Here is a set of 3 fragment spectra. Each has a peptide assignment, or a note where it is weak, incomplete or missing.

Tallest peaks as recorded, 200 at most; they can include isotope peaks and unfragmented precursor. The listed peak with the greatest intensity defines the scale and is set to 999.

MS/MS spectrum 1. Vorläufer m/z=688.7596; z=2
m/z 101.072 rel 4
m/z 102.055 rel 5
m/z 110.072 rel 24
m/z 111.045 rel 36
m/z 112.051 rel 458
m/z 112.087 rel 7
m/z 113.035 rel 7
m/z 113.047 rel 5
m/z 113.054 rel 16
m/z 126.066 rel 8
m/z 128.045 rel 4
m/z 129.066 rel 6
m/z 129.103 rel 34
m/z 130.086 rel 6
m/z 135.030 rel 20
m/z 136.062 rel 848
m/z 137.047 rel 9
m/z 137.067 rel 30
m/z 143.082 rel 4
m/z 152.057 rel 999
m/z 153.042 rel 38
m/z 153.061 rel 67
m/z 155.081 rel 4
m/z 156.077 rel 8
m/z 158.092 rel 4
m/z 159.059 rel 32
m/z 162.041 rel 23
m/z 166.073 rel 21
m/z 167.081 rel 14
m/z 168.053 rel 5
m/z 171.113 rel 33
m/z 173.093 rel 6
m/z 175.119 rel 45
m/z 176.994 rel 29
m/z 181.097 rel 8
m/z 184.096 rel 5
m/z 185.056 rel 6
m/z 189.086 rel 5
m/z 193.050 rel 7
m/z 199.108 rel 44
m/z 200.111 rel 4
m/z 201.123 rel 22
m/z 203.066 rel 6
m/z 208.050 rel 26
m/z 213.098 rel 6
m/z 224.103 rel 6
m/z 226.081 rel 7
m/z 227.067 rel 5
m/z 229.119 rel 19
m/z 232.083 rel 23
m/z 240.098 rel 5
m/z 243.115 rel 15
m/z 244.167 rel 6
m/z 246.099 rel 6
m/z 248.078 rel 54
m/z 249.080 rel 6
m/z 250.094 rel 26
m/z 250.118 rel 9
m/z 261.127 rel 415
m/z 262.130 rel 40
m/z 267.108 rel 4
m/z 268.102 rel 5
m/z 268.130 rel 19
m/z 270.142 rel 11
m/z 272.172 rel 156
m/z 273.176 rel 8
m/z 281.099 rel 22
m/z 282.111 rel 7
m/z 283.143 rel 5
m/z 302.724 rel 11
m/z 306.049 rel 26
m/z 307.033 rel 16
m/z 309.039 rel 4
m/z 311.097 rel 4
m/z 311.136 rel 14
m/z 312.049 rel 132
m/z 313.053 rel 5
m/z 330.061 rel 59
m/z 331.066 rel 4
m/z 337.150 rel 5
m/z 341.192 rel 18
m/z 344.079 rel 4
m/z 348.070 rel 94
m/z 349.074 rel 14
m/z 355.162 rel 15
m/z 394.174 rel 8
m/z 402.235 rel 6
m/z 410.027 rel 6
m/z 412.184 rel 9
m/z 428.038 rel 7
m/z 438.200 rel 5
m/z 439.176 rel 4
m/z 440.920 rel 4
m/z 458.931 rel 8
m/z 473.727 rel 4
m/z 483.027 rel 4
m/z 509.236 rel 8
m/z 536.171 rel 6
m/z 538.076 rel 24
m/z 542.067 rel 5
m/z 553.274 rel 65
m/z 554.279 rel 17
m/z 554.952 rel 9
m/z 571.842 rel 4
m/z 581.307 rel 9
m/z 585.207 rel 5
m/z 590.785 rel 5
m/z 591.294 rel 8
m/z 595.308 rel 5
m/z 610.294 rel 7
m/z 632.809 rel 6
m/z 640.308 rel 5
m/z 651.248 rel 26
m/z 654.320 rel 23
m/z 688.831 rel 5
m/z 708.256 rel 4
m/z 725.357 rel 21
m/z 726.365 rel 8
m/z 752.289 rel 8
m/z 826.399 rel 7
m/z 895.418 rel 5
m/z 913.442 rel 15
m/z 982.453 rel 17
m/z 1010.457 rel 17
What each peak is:
mz,ion
175.119,y1+ +R
272.172,y2+ +P
439.176,y3+ +S[+79.9663]
651.248,y5+ +PD
752.289,y6+ +T
199.108,b2+ +TP
158.092,y1-NH3+
341.192,y3-H3PO4+
553.274,y5-H3PO4+
654.320,y6-H3PO4+
826.399,y8-H3PO4+
913.442,y9-H3PO4+
181.097,b2-H2O+
268.130,b3-H3PO4+
355.162,b4-H3PO4+
536.171,b5-H2O+
708.256,b7-H2O+
725.357,b8-H3PO4+
171.113,a2+
112.087,immonium R-NH3
200.111,b2+ isotope
273.176,y2+ isotope
554.279,y5-H3PO4+ isotope
726.365,b8-H3PO4+ isotope
Best candidate: TPS[+79.9663]STATPDS[+79.9663]PR
Estimated confidence: likely
Also possible: T[+79.9663]PSSTATPDS[+79.9663]PR - unlikely

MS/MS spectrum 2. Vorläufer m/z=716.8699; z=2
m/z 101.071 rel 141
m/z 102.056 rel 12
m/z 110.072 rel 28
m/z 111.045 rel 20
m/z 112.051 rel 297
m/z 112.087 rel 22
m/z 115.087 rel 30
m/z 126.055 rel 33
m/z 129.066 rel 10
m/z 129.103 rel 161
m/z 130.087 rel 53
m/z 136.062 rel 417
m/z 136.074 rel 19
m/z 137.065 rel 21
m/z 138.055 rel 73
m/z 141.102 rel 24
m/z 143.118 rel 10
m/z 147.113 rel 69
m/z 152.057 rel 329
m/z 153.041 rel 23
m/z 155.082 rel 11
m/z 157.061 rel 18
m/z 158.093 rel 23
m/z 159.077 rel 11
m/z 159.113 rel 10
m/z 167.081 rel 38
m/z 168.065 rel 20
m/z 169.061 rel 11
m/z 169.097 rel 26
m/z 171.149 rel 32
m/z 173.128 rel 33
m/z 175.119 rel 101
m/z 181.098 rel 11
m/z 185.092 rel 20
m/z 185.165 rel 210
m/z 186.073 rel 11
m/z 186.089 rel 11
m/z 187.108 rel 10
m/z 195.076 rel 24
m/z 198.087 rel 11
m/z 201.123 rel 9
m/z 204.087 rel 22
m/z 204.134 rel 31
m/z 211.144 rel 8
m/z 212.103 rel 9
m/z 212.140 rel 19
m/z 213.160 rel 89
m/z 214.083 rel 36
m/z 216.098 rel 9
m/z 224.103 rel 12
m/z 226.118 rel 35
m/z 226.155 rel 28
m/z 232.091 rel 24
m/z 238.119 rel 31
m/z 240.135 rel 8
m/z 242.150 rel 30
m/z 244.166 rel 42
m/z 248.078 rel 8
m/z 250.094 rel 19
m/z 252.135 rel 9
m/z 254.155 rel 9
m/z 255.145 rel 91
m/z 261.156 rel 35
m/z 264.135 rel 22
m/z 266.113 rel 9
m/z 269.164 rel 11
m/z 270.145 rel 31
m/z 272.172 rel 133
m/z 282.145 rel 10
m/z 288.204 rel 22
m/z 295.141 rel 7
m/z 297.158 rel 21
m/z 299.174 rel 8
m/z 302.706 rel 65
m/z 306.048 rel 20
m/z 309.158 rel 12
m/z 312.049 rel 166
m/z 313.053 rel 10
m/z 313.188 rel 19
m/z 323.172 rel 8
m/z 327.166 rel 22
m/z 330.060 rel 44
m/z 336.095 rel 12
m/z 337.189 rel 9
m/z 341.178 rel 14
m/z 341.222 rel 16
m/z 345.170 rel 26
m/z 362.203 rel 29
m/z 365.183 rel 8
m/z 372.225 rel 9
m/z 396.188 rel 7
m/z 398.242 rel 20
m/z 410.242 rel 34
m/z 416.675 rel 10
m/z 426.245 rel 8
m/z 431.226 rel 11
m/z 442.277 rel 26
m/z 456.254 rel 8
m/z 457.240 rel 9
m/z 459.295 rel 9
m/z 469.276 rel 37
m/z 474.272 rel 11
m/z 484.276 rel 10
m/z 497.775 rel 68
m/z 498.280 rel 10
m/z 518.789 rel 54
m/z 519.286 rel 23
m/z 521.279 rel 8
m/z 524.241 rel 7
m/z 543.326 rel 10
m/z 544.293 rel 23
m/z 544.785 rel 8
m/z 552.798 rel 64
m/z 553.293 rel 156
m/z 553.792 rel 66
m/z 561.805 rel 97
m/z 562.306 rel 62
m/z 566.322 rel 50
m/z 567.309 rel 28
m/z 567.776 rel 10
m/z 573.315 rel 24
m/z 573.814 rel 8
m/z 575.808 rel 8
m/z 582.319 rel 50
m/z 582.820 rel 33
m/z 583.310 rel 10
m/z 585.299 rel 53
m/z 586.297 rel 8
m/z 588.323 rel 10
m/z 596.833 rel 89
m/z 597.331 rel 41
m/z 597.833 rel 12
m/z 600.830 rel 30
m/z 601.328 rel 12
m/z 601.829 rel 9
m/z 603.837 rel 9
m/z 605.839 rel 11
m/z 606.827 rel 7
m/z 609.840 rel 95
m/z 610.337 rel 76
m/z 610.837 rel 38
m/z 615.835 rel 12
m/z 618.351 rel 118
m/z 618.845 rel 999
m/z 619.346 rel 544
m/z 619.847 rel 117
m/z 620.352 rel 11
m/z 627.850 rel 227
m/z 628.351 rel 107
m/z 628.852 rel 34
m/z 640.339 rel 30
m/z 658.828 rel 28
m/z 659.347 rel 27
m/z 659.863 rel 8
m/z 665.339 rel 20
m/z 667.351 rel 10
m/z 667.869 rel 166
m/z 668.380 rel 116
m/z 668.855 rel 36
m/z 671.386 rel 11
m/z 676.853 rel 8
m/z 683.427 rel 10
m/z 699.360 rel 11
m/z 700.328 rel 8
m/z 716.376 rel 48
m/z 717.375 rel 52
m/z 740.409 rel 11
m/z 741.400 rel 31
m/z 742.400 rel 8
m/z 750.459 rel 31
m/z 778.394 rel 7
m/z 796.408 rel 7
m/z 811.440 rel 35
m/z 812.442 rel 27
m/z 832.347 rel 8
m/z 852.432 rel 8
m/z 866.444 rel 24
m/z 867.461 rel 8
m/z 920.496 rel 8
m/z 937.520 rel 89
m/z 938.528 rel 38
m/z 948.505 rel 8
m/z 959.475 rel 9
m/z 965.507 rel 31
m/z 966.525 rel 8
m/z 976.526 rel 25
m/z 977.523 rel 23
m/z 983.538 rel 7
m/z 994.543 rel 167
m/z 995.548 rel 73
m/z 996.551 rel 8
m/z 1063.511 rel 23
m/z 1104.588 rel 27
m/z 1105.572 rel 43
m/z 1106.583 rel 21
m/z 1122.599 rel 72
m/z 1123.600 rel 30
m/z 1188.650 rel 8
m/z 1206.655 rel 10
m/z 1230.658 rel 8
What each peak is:
mz,ion
147.113,y1+ +K
204.134,y2+ +G
261.156,y3+ +G
362.203,y4+ +T
213.160,b2+ +VL
341.222,b3+ +Q
398.242,b4+ +G
750.459,b7+ +PVR
129.103,y1-H2O+
130.087,y1-NH3+
187.108,y2-NH3+
431.226,y5-H3PO4+
585.299,y7-H3PO4+
741.400,y8-H3PO4+
937.520,y10-H3PO4+
994.543,y11-H3PO4+
497.775,y11-H3PO4++
1122.599,y12-H3PO4+
561.805,y12-H3PO4++
618.351,y13-H3PO4++
658.828,y13-NH3++
566.322,b12-H3PO4++
1188.650,b13-H3PO4+
185.165,a2+
198.087,internal-TGG-H2O
216.098,internal-TGG
299.174,internal-LQG
101.071,immonium Q
112.087,immonium R-NH3
498.280,y11-H3PO4++ isotope
562.306,y12-H3PO4++ isotope
586.297,y7-H3PO4+ isotope
742.400,y8-H3PO4+ isotope
938.528,y10-H3PO4+ isotope
995.548,y11-H3PO4+ isotope
996.551,y11-H3PO4+ 2nd isotope
1123.600,y12-H3PO4+ isotope
Best candidate: VLQGPVRPGS[+79.9663]TGGK
Estimated confidence: probable
Modifications: phosphorylation on S10 | Cleavages seen: 8 of 13

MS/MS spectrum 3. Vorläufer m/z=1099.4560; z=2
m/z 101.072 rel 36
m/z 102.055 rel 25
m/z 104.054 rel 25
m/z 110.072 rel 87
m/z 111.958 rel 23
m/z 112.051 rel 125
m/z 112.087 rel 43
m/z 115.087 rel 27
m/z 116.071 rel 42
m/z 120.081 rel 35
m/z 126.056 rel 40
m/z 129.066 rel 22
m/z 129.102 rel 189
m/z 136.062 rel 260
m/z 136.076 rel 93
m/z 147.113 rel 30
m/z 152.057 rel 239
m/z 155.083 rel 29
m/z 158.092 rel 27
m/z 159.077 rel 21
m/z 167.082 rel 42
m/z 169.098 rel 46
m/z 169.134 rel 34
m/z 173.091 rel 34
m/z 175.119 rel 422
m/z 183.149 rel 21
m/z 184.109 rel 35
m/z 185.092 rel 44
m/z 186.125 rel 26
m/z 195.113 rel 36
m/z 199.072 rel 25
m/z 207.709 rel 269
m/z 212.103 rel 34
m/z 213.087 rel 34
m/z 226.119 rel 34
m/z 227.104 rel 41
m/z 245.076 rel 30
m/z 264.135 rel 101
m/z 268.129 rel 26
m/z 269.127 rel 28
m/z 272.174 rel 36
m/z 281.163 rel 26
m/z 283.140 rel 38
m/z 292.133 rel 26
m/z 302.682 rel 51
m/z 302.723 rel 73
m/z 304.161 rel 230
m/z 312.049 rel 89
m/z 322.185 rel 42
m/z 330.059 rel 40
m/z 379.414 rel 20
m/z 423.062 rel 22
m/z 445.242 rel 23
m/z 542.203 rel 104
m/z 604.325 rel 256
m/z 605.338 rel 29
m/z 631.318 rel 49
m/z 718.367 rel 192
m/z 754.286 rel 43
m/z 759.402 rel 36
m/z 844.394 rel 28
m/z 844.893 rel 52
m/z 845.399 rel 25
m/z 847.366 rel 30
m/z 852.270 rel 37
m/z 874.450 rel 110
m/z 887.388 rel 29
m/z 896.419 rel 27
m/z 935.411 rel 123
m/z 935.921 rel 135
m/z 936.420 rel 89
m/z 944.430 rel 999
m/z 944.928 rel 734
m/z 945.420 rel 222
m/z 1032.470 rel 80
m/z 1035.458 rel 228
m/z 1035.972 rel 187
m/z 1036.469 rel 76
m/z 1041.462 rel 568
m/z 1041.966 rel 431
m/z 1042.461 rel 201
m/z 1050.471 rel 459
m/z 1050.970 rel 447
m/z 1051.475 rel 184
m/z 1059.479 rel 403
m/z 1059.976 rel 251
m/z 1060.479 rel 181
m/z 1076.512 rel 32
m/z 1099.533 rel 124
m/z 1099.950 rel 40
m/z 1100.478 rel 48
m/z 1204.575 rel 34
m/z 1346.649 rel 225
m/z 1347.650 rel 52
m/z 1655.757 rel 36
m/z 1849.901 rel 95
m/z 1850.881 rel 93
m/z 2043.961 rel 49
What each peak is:
mz,ion
175.119,y1+ +R
304.161,y2+ +E
759.402,y6+
1346.649,y12+
1655.757,y15+ +PPD
1849.901,y17+ +PP
852.270,b7+
158.092,y1-NH3+
542.203,b5-H3PO4+
754.286,b7-H3PO4+
1050.471,p-H3PO4++
101.072,immonium Q
102.055,immonium E
112.087,immonium R-NH3
1050.970,p-H3PO4++ isotope
1051.475,p-H3PO4++ 2nd isotope
1347.650,y12+ isotope
Best candidate: S[+79.9663]T[+79.9663]PPPPDSATAQEVVQEER
Estimated confidence: probable
Modifications: phosphorylation on S1 and phosphorylation on T2 | Cleavages seen: 6 of 18

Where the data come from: Species: Neurospora crassa. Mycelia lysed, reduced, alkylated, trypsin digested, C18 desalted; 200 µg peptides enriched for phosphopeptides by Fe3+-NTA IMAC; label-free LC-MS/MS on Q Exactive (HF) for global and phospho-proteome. Proteolysis was carried out with trypsin.